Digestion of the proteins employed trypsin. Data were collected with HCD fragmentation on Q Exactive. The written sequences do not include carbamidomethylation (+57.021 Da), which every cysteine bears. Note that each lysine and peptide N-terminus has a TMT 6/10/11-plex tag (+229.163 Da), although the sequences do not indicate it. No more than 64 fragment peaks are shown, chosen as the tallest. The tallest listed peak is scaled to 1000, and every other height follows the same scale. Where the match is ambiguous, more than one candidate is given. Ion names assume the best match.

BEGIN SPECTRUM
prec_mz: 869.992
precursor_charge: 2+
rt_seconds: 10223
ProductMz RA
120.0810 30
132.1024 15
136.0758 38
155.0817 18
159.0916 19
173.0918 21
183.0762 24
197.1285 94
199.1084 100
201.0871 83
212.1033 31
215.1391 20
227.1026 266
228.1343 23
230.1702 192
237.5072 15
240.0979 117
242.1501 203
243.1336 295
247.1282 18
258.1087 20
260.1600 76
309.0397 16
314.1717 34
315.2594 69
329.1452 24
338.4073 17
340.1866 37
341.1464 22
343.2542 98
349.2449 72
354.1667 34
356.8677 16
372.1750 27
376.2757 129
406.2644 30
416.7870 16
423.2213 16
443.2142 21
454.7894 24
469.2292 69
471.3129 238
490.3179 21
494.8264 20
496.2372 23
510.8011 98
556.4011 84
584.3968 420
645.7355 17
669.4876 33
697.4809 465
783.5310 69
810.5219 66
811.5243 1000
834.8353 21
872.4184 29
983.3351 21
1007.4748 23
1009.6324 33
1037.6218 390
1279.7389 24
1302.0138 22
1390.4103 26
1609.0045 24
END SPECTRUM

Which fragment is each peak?
y1 = 132.1024; EA-CO internal = 173.0918; EA-H2O internal = 183.0762; PE-CO internal = 199.1084; EA internal = 201.0871; NP internal = 212.1033; PE internal = 227.1026; LN internal = 228.1343; whole tag = 230.1702; EQ-H2O internal = 240.0979; y2-H2O = 242.1501; y2-NH3 = 243.1336; EQ internal = 258.1087; y2 = 260.1600; IEA internal = 314.1717; a1 = 315.2594; AEQ internal = 329.1452; PEI internal = 340.1866; NPE internal = 341.1464; b1 = 343.2542; y3-NH3 = 372.1750; y4-NH3 = 443.2142; PEIE internal = 469.2292; b2 = 471.3129; a3 = 556.4011; b3 = 584.3968; a4 = 669.4876; b4 = 697.4809; a5 = 783.5310; b5 = 811.5243; b7 = 1037.6218; b9 = 1279.7389

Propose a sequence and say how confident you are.
- LQLLNPEIEAEQI	0.99

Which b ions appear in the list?
b1, b2, b3, b4, b5, b7 and b9.

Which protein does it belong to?
Nuclear pore membrane glycoprotein 210 (NUP210, Q8TEM1), residues 1286 to 1298.

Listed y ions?
y1 and y2.

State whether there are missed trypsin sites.
Missed sites: 0.